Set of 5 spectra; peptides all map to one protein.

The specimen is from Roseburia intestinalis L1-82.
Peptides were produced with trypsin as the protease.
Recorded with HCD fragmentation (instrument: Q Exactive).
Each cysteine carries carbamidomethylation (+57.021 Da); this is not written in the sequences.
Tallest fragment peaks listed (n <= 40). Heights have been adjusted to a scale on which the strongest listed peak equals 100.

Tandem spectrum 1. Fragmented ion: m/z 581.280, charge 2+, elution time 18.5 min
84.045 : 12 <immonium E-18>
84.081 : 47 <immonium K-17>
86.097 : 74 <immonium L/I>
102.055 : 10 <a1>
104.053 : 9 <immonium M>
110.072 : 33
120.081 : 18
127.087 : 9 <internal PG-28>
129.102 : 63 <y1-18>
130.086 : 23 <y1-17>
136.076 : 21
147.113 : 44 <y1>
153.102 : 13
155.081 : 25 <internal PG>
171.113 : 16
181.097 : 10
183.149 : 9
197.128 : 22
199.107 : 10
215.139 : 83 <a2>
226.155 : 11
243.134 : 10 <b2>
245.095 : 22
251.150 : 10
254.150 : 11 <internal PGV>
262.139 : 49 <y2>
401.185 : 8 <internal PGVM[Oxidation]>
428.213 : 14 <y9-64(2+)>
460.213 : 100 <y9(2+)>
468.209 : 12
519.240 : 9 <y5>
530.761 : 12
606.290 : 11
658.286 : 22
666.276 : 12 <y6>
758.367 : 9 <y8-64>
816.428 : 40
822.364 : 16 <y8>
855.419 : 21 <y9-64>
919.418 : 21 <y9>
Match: ELPGVM[Oxidation]AADDK
Confidence in the match: very strong

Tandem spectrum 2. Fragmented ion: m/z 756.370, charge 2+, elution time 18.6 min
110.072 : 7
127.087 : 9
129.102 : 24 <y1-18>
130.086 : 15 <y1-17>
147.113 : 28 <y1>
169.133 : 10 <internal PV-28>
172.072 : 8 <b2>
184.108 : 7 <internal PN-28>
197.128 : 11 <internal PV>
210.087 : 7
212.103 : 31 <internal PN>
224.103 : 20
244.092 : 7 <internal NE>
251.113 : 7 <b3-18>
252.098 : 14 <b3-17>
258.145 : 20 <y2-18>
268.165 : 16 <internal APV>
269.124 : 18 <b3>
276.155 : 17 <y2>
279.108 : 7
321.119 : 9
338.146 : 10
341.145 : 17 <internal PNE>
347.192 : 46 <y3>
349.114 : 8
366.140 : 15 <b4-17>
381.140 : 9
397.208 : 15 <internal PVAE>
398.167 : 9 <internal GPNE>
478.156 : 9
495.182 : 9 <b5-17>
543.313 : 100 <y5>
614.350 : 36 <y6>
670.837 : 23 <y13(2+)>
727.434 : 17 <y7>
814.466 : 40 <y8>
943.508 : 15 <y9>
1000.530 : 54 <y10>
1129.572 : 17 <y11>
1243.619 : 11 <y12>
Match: NGPNEGESLAPVAEK
Confidence in the match: very strong

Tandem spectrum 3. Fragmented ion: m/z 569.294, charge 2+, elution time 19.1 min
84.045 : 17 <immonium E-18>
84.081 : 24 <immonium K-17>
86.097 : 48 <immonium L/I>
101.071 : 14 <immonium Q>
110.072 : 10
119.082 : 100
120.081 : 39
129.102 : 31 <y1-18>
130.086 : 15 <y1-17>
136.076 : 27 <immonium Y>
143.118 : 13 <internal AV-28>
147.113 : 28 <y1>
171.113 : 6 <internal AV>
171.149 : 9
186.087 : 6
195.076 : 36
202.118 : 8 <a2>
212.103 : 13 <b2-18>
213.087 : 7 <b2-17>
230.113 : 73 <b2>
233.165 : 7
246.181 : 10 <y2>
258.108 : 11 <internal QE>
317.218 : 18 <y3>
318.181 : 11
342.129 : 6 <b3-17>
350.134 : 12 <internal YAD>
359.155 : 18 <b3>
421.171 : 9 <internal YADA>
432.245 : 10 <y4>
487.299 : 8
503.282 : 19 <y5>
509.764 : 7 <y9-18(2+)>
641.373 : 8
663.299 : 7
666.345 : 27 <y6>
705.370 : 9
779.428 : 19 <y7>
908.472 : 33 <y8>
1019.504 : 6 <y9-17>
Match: TQELYADAVK
Confidence in the match: very strong

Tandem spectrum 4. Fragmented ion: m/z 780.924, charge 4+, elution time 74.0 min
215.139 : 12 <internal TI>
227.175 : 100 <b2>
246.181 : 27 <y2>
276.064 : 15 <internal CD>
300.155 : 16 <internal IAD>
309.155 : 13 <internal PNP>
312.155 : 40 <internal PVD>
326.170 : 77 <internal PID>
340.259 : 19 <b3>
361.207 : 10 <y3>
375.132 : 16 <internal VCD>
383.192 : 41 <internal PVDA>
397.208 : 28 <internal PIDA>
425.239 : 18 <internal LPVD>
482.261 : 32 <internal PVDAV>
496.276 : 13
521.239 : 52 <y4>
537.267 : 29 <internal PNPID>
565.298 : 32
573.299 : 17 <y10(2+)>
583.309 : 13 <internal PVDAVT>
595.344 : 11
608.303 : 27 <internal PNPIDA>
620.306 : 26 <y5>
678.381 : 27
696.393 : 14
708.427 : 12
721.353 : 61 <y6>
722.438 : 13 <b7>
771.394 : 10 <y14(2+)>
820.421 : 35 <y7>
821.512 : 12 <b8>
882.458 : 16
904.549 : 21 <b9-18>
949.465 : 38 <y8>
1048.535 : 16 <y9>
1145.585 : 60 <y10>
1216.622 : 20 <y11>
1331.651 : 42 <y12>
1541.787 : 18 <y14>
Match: LLLPVDAVTIADFPNPIDAPVEVTVCDVK
Confidence in the match: very strong

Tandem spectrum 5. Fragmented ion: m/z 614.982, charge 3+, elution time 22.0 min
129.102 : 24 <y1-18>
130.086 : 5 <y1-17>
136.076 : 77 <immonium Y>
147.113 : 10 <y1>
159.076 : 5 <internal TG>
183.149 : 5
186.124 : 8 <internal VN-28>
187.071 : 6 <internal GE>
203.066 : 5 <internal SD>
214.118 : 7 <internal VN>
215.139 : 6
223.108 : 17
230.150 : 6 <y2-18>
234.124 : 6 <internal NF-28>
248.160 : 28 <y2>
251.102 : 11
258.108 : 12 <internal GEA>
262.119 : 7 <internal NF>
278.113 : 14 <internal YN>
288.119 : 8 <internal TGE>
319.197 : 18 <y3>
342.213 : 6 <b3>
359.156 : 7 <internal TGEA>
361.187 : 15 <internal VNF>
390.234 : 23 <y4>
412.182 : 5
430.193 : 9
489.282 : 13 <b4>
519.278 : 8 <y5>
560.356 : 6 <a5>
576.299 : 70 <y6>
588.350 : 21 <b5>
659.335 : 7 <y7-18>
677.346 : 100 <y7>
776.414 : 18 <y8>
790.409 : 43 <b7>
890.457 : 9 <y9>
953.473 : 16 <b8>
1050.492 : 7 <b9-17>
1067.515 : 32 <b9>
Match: KVNFVSDYNVTGEAATK
Confidence in the match: very strong

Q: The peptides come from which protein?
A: Phosphoglycerate kinase (pgk, C7GDN2).

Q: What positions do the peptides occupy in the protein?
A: NGPNEGESLAPVAEK (67-81), KVNFVSDYNVTGEAATK (89-105), LLLPVDAVTIADFPNPIDAPVEVTVCDVK (270-298), TQELYADAVK (313-322), ELPGVMAADDK (397-407).

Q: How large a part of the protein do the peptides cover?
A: 82 of its 407 residues (20%).